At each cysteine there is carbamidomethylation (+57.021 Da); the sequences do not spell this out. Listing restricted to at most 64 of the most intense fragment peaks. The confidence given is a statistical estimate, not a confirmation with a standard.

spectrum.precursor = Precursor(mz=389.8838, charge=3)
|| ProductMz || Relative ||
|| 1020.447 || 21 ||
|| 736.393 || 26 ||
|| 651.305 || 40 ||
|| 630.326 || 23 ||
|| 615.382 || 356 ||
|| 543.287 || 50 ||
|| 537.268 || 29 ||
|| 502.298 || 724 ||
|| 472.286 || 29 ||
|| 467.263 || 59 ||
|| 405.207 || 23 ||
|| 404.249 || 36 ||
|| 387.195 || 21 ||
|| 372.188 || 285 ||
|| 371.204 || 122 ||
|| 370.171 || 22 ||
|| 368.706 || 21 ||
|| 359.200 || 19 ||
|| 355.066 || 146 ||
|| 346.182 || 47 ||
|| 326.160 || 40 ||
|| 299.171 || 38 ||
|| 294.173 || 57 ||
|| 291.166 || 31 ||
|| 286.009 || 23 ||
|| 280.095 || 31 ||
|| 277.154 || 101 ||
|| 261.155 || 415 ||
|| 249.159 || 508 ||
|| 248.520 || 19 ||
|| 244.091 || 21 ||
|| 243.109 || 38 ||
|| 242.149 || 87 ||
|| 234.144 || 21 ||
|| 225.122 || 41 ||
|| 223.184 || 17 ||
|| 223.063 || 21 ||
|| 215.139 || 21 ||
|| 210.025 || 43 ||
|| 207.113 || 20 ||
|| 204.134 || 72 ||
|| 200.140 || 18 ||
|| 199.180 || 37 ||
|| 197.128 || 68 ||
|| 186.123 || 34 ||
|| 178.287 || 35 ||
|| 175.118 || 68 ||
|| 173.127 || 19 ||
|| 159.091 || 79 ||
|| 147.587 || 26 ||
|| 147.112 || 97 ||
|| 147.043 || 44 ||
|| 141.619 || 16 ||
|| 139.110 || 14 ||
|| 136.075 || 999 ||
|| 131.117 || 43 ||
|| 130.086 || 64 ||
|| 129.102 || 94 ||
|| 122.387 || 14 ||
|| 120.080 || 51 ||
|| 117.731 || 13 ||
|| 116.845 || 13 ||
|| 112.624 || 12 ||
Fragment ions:
- y1 +K, 147.112
- y2 +S, 234.144
- y3 +G, 291.166
- y4 +L, 404.249
- b2 2+ +RH, 147.587
- b4 +WG, 537.268
- b6 +GG, 651.305
- b6 2+, 326.160
- y1-H2O, 129.102
- y1-NH3, 130.086
- Imm-W, 159.091
What it could be:
#1 RHWGGGILGSK (probable)
Mass error: -1.1 ppm | Bond coverage: 7 of 10 | From protein: Large ribosomal subunit protein eL8 (RpL7A, P46223) | Protein positions: 240-250 | Taxon: Drosophila melanogaster

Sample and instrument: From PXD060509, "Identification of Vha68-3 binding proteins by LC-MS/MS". The sample was obtained from Drosophila melanogaster. The study identifies proteins that bind Vha68-3 in Drosophila S2 cells. HA-tagged Vha68-3 was expressed and immunoprecipitated with anti-HA beads, and bound proteins were identified by label-free LC-MS/MS and compared with a control immunoprecipitation. The sample: strain: S2 cell line; material: cells; extract: anti-HA immunoprecipitate, in-gel digest. The sample was digested using trypsin. The instrument was Orbitrap Fusion Lumos. Multiply charged fragments may be listed at their singly charged m/z, since the data were charge-deconvoluted.